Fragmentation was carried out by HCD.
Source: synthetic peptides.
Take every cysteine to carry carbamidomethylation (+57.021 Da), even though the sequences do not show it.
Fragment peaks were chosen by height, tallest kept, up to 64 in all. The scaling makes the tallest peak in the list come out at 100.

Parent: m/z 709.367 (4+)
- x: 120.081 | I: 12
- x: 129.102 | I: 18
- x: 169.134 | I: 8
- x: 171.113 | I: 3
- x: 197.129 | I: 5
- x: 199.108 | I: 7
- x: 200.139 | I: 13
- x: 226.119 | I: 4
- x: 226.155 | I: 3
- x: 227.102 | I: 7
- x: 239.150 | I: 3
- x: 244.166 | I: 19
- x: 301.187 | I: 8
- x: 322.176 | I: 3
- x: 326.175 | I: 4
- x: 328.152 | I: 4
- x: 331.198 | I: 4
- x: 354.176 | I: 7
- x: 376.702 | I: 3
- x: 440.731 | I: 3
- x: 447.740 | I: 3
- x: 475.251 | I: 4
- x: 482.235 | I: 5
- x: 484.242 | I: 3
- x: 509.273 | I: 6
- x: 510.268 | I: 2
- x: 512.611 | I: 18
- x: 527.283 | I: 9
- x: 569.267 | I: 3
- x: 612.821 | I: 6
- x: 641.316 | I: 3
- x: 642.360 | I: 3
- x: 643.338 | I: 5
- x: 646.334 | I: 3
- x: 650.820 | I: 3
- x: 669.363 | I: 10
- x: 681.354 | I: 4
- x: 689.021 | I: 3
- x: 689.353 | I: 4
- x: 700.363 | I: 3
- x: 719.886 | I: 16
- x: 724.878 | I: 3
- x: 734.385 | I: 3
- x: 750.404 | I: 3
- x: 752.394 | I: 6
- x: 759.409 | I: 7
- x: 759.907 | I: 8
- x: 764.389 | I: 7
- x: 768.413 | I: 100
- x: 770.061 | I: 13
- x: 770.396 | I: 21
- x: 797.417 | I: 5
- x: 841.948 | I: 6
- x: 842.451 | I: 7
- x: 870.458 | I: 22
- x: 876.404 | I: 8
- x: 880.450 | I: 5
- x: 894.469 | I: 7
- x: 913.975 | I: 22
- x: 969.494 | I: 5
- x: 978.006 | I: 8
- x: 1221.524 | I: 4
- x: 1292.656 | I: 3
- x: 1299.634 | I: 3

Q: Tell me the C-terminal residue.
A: Lysine, K.

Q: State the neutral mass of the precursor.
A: 2833.439 Da [(m/z − 1.00728) × 4].

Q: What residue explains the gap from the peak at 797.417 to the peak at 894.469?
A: gap=97.052; residue=proline (P); residue mass=97.053

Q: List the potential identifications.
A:
1. AKTPEPGAQQSGFPTLSRSPPGPAGSSPK - 99%

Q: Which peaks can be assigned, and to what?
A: 120.081 (F immonium), 129.102 (y1-H2O), 171.113 (int. TP-CO), 199.108 (int. TP), 200.139 (b2), 226.119 (int. PGA), 226.155 (y2-H2O), 227.102 (int. PE), 244.166 (y2), 301.187 (b3), 322.176 (y7++), 328.152 (int. TPE), 331.198 (y3), 354.176 (int. PGAQ), 376.702 (b8++), 440.731 (b9++), 447.740 (y10++), 475.251 (y5), 482.235 (int. PGAQQ), 509.273 (b5-H2O), 512.611 (y16+++), 527.283 (b5), 569.267 (int. PGAQQS), 612.821 (y13++), 641.316 (b13-H2O++), 642.360 (int. PTLSRS), 643.338 (y7), 669.363 (y14++), 681.354 (b7), 700.363 (y8), 719.886 (y15++), 734.385 (b8-H2O), 752.394 (b8), 759.409 (y16-H2O++), 759.907 (y16-NH3++), 768.413 (y16++), 770.061 (y24+++), 770.396 (y24+++ isotope), 797.417 (y9), 841.948 (y17++), 842.451 (y17++ isotope), 870.458 (y18++), 880.450 (b9), 894.469 (y10), 913.975 (y19++), 969.494 (y20-NH3++), 978.006 (y20++), 1299.634 (b13)

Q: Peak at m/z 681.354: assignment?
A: m/z 681.354 is due to b7, that is, the first 7 residues (AKTPEPG), charge 1+.

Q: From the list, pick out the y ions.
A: y2, y3, y5, y7, y8, y9, y10, y13, y14, y15, y16, y17, y18, y19, y20 and y24.

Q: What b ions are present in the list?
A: b2, b3, b5, b7, b8, b9 and b13.